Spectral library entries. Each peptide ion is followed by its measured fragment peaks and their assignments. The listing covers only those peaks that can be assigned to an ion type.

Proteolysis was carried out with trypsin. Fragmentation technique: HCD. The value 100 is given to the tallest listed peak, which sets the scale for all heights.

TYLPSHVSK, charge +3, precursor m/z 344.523
129.102 [38] [y1-H2O] 130.086 [16] [y1-NH3]
136.076 [56] [immonium Y] 147.113 [34] [y1]
234.144 [5] [y2] 237.123 [100] [a2]
265.117 [11] [b2] 279.156 [4] [y5(2+)]
318.676 [5] [y6-H2O(2+)] 322.149 [11] [int PSH]
324.166 [10] [int SHV] 327.682 [73] [y6(2+)]
333.212 [5] [y3] 421.217 [14] [int PSHV]
470.272 [5] [y4] 508.251 [5] [int PSHVS]
539.297 [3] [y5-H2O] 557.303 [37] [y5]
654.355 [52] [y6]
Confidence in the match: secure, 99%

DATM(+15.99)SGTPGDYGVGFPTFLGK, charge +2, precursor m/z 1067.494
120.081 [5] [immonium F] 129.102 [8] [y1-H2O]
147.113 [5] [y1] 204.134 [24] [y2]
231.079 [8] [int TM(+15.99)-H2O] 235.073 [6] [int M(+15.99)S]
249.089 [9] [int TM(+15.99)] 270.107 [21] [b3-H2O]
288.118 [11] [b3] 317.217 [15] [y3]
328.163 [4] [int FPT-H2O] 336.122 [5] [int TM(+15.99)S]
346.176 [6] [int FPT] 393.141 [6] [int TM(+15.99)SG]
417.143 [18] [b4-H2O] 435.150 [7] [b4]
459.260 [5] [int PTFL] 464.286 [13] [y4]
494.190 [4] [a5] 504.173 [5] [b5-H2O]
515.205 [5] [b6-CH4SO] 522.190 [5] [b5]
561.192 [4] [b6-H2O] 565.331 [5] [y5]
579.205 [4] [b6] 589.262 [7] [int PGDYGV]
616.254 [10] [b7-CH4SO] 644.371 [6] [y6-H2O]
662.243 [32] [b7-H2O] 662.383 [91] [y6]
680.251 [12] [b7] 727.873 [5] [y14(2+)]
809.458 [11] [y7] 866.477 [44] [y8]
965.549 [8] [y9] 1022.569 [17] [y10]
1185.631 [19] [y11] 1300.658 [6] [y12]
1357.681 [6] [y13] 1436.709 [7] [y14-H2O]
1454.729 [100] [y14] 1555.775 [5] [y15]
1556.774 [6] [y15 13C] 1612.812 [7] [y16]
1699.827 [6] [y17]
Confidence in the match: secure, 99%